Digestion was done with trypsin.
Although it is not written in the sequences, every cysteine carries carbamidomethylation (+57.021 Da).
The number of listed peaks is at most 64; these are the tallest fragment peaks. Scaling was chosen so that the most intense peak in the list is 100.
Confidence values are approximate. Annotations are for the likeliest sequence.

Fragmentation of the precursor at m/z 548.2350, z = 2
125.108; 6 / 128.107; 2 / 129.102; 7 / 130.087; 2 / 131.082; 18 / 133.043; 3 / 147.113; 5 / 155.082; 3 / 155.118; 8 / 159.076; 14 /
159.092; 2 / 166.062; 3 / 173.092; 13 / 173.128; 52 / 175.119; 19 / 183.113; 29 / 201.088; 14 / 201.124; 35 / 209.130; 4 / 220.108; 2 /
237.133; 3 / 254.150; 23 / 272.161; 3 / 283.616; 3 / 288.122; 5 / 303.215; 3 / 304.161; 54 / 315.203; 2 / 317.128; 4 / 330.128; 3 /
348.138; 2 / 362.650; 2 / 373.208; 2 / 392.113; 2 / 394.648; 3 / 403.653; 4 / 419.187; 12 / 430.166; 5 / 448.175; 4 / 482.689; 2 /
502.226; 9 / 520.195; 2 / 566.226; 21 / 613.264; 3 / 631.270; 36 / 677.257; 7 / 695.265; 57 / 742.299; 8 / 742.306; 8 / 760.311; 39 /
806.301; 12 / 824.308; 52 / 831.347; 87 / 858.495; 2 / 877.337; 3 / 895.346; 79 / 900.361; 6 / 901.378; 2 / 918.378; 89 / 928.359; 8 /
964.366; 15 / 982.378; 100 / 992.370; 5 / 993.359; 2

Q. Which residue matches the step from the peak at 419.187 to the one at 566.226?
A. The interval measures 147.039 and matches methionine (M) with oxidation, residue mass 147.035.

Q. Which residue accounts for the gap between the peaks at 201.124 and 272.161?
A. Gap 71.037: alanine (A), residue mass 71.037.

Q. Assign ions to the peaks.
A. 175.119 = y1+ +R, 304.161 = y2+ +E, 419.187 = y3+ +D, 566.226 = y4+ +M[Oxidation], 283.616 = y4++, 695.265 = y5+ +E, 348.138 = y5++, 824.308 = y6+ +E, 895.346 = y7+ +A, 448.175 = y7++, 982.378 = y8+ +S, 201.124 = b2+ +LS, 272.161 = b3+ +A, 502.226 = y4-CH4SO+, 631.270 = y5-CH4SO+, 677.257 = y5-H2O+, 760.311 = y6-CH4SO+, 806.301 = y6-H2O+, 403.653 = y6-H2O++, 831.347 = y7-CH4SO+, 877.337 = y7-H2O+, 918.378 = y8-CH4SO+, 964.366 = y8-H2O+, 482.689 = y8-H2O++, 183.113 = b2-H2O+, 254.150 = b3-H2O+, 173.128 = a2+, 131.082 = int. SA-CO, 159.076 = int. SA, 173.092 = int. AE-CO, 201.088 = int. AE, 330.128 = int. AEE, 392.113 = int. EM[Oxidation]D

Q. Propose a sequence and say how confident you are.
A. LSAEEM[Oxidation]DER
How sure: 0.99
Other candidates: none

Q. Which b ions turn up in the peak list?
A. b2 and b3.

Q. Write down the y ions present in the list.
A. y1, y2, y3, y4, y5, y6, y7 and y8.

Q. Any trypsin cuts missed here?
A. None were missed.